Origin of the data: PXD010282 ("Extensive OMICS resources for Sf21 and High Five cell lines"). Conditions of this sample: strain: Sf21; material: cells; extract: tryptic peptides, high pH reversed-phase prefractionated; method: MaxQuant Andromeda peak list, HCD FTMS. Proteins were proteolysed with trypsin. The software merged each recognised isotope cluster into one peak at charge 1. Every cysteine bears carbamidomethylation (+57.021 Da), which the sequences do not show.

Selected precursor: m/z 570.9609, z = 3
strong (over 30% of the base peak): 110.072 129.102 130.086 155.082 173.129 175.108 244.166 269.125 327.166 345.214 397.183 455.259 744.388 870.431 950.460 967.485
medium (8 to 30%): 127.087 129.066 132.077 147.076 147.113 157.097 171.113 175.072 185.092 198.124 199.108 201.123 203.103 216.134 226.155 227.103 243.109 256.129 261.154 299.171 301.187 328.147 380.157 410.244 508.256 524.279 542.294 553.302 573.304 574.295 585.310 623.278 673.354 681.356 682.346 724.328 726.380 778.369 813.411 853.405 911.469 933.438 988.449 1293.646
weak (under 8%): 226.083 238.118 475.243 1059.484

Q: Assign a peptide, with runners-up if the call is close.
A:
#1 TTSKPTGAPGNQPETPK	99%

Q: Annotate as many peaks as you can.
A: 147.113: y1 | 244.166: y2 | 345.214: y3 | 813.411: y7 | 870.431: y8 | 967.485: y9 | 1293.646: y13 | 203.103: b2 | 673.354: b7 | 744.388: b8 | 129.102: y1-18 | 130.086: y1-17 | 226.155: y2-18 | 553.302: y5-18 | 681.356: y6-18 | 682.346: y6-17 | 853.405: y8-17 | 950.460: y9-17 | 475.243: y9-18^2 | 185.092: b2-18 | 726.380: b8-18 | 175.108: a2 | 238.118: int PTG-18 | 256.129: int PTG | 269.125: int PGN | 327.166: int PTGA | 397.183: int PGNQ | 623.278: int PGNQPE

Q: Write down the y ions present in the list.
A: y1, y2, y3, y7, y8, y9 and y13.

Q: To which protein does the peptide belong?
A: Uncharacterized protein LOC118267408 isoform X1 (LOC118267408, A0A9R0DNE1, Spodoptera frugiperda), residues 252 to 268 (shared; other genes: 1).

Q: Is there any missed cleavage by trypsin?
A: The peptide contains none.